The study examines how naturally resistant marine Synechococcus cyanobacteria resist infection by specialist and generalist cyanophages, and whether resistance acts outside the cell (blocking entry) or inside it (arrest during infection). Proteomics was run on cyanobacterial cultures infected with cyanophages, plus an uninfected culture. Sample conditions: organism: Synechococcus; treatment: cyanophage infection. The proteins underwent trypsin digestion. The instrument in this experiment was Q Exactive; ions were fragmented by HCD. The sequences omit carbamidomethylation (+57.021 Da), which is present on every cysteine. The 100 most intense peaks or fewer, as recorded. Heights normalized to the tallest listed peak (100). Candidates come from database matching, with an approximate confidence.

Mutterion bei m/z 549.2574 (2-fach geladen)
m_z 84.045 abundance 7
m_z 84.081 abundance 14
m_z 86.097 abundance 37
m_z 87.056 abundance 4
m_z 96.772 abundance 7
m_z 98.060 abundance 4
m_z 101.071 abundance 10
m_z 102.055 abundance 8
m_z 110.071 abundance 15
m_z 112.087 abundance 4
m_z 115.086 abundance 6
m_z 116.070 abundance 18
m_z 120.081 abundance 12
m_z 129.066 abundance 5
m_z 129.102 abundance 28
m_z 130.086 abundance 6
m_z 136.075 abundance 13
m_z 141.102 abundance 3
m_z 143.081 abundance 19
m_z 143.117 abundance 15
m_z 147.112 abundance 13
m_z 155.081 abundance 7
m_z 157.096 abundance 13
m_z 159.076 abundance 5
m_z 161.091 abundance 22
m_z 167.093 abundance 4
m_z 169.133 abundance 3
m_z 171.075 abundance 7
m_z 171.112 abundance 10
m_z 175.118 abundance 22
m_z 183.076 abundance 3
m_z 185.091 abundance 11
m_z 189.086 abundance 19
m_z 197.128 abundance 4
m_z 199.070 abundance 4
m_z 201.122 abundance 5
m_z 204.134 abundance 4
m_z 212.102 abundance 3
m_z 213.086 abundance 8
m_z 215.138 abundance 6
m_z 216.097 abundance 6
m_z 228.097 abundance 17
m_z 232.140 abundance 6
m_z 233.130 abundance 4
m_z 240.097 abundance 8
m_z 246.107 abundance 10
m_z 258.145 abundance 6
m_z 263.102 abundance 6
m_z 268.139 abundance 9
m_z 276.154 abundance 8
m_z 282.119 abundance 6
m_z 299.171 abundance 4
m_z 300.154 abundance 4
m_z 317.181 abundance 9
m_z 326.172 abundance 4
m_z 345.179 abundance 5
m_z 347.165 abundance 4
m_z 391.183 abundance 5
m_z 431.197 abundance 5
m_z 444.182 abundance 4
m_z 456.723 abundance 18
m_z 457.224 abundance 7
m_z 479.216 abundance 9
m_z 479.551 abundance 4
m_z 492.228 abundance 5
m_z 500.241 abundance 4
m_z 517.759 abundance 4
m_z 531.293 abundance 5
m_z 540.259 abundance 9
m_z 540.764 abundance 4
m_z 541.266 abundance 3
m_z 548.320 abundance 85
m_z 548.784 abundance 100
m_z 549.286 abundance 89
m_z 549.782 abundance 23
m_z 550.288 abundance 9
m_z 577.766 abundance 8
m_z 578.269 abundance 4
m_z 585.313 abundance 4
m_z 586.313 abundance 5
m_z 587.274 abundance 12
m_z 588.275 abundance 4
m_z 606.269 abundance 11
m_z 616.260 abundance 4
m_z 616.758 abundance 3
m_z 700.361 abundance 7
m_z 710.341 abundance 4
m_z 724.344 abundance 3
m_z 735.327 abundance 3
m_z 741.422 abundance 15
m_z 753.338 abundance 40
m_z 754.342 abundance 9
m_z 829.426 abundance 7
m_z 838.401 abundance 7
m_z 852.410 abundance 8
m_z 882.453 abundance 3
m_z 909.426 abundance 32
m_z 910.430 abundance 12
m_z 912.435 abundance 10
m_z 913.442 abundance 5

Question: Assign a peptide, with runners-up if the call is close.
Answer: STGVFNTDEK (99%)

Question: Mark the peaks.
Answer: 147.112 y1; 276.154 y2; 391.183 y3; 492.228 y4; 606.269 y5; 753.338 y6; 852.410 y7; 909.426 y8; 189.086 b2; 246.107 b3; 345.179 b4; 129.102 y1-H2O; 130.086 y1-NH3; 258.145 y2-H2O; 735.327 y6-H2O; 171.075 b2-H2O; 228.097 b3-H2O; 161.091 a2; 317.181 a4; 84.045 immonium E-H2O; 84.081 immonium K-NH3; 87.056 immonium N; 102.055 immonium E; 120.081 immonium F; 754.342 y6 isotope; 910.430 y8 isotope

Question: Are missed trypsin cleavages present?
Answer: No site was missed.

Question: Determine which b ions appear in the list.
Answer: b2, b3 and b4.